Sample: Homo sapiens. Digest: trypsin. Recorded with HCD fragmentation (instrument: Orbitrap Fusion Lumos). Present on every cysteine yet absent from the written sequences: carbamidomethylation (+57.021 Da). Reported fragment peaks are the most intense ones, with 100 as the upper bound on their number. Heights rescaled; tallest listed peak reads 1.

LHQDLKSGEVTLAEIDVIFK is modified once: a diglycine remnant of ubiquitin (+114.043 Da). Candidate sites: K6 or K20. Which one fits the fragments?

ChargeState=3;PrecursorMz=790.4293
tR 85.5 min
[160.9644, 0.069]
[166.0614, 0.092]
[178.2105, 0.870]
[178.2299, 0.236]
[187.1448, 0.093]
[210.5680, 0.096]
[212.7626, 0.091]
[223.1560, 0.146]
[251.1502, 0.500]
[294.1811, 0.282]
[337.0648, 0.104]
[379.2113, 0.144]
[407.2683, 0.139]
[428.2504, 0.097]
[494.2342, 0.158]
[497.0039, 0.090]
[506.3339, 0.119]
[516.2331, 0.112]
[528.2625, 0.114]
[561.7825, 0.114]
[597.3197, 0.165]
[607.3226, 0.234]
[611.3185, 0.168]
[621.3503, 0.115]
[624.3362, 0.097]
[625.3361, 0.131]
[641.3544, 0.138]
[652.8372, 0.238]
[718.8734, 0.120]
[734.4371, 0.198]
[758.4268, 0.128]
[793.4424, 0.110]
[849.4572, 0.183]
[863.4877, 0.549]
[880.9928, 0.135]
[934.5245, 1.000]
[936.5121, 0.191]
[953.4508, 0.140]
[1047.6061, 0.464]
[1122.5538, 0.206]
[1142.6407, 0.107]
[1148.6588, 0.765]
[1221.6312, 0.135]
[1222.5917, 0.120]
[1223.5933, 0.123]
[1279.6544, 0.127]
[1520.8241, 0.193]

K6 bears the modification, and the peptide is LHQDLK[GG]SGEVTLAEIDVIFK. The ions y7 at 863.4877, y8 at 934.5245 and y10 at 1148.6588 fit K6 and not K20.

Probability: 99%
Assigned peaks:
223.1560 → a2
251.1502 → b2
294.1811 → y2
379.2113 → b3
407.2683 → y3
494.2342 → b4
506.3339 → y4
561.7825 → b9^2
607.3226 → b5
611.3185 → b10^2
621.3503 → y5
652.8372 → b11-18^2
734.4371 → y6
849.4572 → b6
863.4877 → y7
934.5245 → y8
1047.6061 → y9
1122.5538 → b9
1148.6588 → y10
1221.6312 → b10
1520.8241 → y14